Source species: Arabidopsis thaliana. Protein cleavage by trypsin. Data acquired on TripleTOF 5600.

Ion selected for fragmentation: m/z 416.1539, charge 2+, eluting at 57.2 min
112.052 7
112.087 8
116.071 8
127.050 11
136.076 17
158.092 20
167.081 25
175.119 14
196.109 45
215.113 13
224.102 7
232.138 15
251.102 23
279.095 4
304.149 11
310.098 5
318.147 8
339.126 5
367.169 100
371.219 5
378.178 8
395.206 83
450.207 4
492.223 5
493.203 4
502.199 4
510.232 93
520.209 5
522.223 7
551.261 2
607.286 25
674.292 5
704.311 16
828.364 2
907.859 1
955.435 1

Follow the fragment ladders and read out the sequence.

The precursor's neutral mass is 830.293 Da, given m/z 416.1539 and charge 2+.

We read the y series from the C-terminus, starting from water plus a proton (19.018):
y1 175.119: +156.101 = R
y2 232.138: +57.019 = G
y3 395.206: +163.068 = Y
y4 510.232: +115.026 = D
y5 607.286: +97.054 = P
The last y ion falls 224.01 short of MH+, which corresponds to a gap, not read here

Together the steps give {224.01}PDYGR, with each open stretch written as its mass.

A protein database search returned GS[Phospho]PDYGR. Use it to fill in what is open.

Gap 224.01 -> GS[Phospho] (224.020)
Its calculated mass is 830.296 Da, and the precursor gives 830.293.

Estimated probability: 0.99
Annotated peaks: y1 = 175.119; y2 = 232.138; y3 = 395.206; y4 = 510.232; y5 = 607.286; y5++ = 304.149; y1-NH3 = 158.092; y2-NH3 = 215.113; y3-NH3 = 378.178; y4-H2O = 492.223; y4-NH3 = 493.203; b2-H3PO4 = 127.050; b3-H3PO4 = 224.102; b4-H3PO4 = 339.126; b5-H3PO4 = 502.199; p-H3PO4++ = 367.169; immonium R-NH3 = 112.087; immonium Y = 136.076